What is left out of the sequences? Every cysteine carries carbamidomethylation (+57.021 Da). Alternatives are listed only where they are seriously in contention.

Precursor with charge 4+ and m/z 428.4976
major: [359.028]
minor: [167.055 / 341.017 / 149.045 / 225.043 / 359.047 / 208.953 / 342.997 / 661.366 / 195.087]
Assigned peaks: none made
Matches:
1. LK[GG]SPLLEKCPQKR, probability 25%
2. LKSPLLEKCPQK[GG]R, probability 20%
3. LKSPLLEK[GG]CPQKR, probability 10%
Too few site-determining ions to place the modification firmly.

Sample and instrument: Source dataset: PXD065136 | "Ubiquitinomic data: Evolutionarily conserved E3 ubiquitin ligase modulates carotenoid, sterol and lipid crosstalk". The sample comes from Phaffia rhodozyma. Experimental condition: strain: CBS 6938; material: cells; time: 12 h culture; extract: K-ε-GG ubiquitin remnant peptide enrichment. Digest: trypsin. Fragmentation was carried out by HCD, with Q Exactive HF-X as the instrument.